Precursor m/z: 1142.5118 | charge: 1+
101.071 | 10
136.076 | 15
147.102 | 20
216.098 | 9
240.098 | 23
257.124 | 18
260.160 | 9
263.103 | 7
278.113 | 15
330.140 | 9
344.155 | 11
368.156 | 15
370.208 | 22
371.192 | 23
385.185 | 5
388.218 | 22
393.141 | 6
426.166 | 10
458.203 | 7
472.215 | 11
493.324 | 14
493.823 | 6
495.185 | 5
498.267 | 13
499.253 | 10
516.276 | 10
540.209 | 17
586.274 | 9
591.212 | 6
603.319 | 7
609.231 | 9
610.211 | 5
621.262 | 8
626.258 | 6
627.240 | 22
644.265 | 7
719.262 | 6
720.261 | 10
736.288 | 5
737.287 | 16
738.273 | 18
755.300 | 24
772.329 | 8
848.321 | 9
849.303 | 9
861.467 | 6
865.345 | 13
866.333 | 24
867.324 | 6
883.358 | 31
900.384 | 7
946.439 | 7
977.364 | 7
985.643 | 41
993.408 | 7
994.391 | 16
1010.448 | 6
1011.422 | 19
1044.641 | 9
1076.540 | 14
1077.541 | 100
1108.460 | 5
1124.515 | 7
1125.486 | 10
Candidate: FDYNSQQQL - 99%
Mods: none; Formula: C50H71N13O18; Calculated monoisotopic mass: 1141.5040 Da; Matched intensity: 46%; Cleavages seen: 7 of 8; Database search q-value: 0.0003; Order not fixed by the main ion series: F1-D2
Ion assignments: 883.358: b7; 755.300: b6; 866.333: b7-NH3; 370.208: y3-H2O; 627.240: b5; 388.218: y3; 1011.422: b8; 738.273: b6-NH3; 540.209: b4; 994.391: b8-NH3; 737.287: b6-H2O; 136.076: immonium Y; 498.267: y4-H2O; 865.345: b7-H2O; 472.215: int(SQQQ); 344.155: int(SQQ); 101.071: immonium Q; 426.166: b3; 499.253: y4-NH3; 1125.486: precursor-NH3; 516.276: y4; 260.160: y2; 609.231: b5-H2O; 330.140: int(NSQ); 263.103: b2; 993.408: b8-H2O; 393.141: int(DYN); 610.211: b5-NH3; 385.185: int(QQQ)

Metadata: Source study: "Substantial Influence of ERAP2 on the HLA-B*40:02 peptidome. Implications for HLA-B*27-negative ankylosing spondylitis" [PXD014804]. The biological material was derived from Homo sapiens. Sample conditions: strain: HMy2.C1R transfected with HLA-B*40:02; material: B lymphoblastoid cells; extract: HLA class I-bound peptides (W6/32 immunoaffinity, acid elution). No protease was used to prepare these peptides. Instrument = Q Exactive; fragmentation = HCD.